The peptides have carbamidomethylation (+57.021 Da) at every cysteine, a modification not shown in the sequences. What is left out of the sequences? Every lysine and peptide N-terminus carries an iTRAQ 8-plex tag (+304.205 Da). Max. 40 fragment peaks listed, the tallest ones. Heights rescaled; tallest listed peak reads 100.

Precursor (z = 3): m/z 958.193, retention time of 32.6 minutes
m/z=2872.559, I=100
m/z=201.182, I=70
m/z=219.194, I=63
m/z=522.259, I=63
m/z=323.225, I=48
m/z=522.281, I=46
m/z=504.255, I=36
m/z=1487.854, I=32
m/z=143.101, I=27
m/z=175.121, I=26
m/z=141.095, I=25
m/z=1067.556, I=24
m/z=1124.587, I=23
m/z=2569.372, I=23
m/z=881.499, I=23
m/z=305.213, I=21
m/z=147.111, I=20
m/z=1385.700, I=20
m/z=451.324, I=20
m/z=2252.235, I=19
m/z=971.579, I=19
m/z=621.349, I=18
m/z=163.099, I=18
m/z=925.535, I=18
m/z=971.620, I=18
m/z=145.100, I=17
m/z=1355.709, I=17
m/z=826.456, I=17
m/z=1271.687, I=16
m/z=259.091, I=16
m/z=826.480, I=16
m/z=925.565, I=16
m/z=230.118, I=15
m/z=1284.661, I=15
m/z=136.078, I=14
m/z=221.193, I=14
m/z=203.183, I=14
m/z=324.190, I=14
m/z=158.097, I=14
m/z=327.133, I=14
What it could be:
#1 Q[-17.0265]LVASGKPDNFGGEFLVPSYR (30%)
Observed mass: 2871.557 Da
Labelled peaks: Imm-Y (136.078), y1-NH3 (158.097), y1 (175.121), cleaved tag (305.213), int(PDN) (327.133), y4-H2O (504.255), y4 (522.281), y5 (621.349), b6-NH3 (826.456), y7 (881.499), y9 (1067.556), y10 (1124.587), y12 (1385.700), b9 (1487.854), b16 (2252.235), parent (2872.559)

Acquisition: The sample is from Arachis hypogaea. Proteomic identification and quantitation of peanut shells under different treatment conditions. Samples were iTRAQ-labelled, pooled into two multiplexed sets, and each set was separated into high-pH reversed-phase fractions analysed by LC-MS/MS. Sample conditions: run type: fraction series; material: shell; extract: high-pH reversed-phase peptide fraction; itraq channels: mixed treatment conditions. The sample was digested using trypsin. The measurements were made on TripleTOF 5600.